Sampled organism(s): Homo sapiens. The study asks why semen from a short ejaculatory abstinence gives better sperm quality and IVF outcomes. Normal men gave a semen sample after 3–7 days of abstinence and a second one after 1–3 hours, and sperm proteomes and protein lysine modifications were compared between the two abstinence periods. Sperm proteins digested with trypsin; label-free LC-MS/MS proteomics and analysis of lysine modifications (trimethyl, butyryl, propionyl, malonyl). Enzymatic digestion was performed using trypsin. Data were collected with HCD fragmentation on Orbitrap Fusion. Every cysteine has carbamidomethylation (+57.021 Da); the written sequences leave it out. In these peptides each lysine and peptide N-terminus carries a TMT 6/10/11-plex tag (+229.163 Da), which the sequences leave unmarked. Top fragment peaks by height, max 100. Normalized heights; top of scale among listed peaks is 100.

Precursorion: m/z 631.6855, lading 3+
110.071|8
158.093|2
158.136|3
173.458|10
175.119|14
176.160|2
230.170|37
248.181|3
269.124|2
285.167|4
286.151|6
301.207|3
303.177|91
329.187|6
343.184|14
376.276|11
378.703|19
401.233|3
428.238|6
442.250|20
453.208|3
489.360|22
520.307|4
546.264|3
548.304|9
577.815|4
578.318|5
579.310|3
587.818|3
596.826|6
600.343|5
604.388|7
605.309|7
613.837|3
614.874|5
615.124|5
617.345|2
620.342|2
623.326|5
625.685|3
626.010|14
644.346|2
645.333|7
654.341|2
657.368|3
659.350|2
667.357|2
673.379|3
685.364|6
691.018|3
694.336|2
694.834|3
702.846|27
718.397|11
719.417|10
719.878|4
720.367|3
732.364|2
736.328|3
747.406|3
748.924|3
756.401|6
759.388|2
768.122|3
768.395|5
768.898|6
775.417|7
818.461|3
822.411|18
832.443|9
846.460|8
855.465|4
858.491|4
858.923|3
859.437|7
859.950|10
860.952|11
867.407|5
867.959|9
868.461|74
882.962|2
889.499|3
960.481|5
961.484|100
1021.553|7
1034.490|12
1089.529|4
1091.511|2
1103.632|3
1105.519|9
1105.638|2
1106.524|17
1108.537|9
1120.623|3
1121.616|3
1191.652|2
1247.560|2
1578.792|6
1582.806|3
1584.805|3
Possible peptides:
1. GNFHAVYRDDLK, almost certain
Chemical formula: C80[13C]8H135N21[15N]2O23
Calculated monoisotopic mass: 1892.0310 Da
Mass error: +1.9 ppm
Backbone bonds with an ion: 9 of 11
Protein: Protein S100-A8 (S100A8, P05109)
Observed mass: 1892.035 Da
Assignments:
mz,ion
110.071,H immonium
230.170,intact tag
343.184,b4 2+
376.276,y1
378.703,b5 2+
401.233,b2
428.238,b6 2+
489.360,y2
520.307,a3
548.304,b3
579.310,b8-NH3 2+
587.818,b8 2+
604.388,y3
625.685,p-H2O 3+
626.010,p-NH3 3+
645.333,b9 2+
657.368,a4
667.357,b4-H2O
673.379,y9 2+
685.364,b4
694.336,b10-NH3 2+
694.834,b10-NH3 2+ iso1
702.846,b10 2+
719.417,y4
756.401,b5
759.388,b11 2+
855.465,b6
858.491,y5-NH3
1021.553,y6-NH3
1120.623,y7-NH3
1191.652,y8-NH3
Looks chimeric with: PDYLGADQR/2 at m/z 632.33, with y1 175.119, y2 303.177, b2 442.250, y5 546.264, b3 605.309, y6 659.350, b4 718.397, b5 775.417, y7 822.411, b6 846.460, b7 961.484